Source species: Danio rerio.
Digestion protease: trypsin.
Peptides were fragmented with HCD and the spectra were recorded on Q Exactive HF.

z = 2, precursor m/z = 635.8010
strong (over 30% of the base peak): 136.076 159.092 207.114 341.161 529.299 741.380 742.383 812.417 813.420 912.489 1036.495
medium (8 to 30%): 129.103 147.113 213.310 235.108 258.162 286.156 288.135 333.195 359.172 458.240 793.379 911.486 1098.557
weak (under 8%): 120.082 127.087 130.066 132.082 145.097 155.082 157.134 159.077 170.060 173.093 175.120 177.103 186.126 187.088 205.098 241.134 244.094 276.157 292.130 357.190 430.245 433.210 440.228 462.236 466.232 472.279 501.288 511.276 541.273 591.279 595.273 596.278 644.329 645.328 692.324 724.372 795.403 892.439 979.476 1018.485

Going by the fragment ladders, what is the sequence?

The precursor sits at m/z 635.8010 with charge 2+, so the neutral mass is 1269.587 Da.

y ladder from the C-terminus, baseline water + proton = 19.018:
y1 147.113: +128.095 = K
y2 333.195: +186.082 = W
y3 462.236: +129.041 = E
y4 591.279: +129.043 = E
y5 692.324: +101.045 = T
y6 793.379: +101.055 = T
y7 892.439: +99.060 = V
y8 979.476: +87.037 = S
y9 1036.495: +57.019 = G
The whole peptide (MH+) lies 234.10 above the last y ion, matching tentatively A + Y, or F + S, or H + P, order unknown

Here is the b series, read from the N-terminus and starting from a proton (1.007):
b2 235.108: +234.101 = tentatively A + Y, or F + S, or H + P, order unknown
b3 292.130: +57.022 = G

Sequence with mass gaps: [234.101]GSVTTEEWK.

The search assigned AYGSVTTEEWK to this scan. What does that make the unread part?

234.101: AY, 234.100 by calculation
Its calculated mass is 1269.588 Da, and the precursor gives 1269.587.

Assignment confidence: secure
Identified fragments:
y(1)-H2O: 129.103
imm(Y): 136.076
y(1): 147.113
imm(W): 159.092
a(2): 207.114
b(2): 235.108
b(3): 292.130
y(2): 333.195
y(3): 462.236
y(4): 591.279
y(5): 692.324
y(6): 793.379
y(7): 892.439
y(8): 979.476
y(9)-H2O: 1018.485
y(9): 1036.495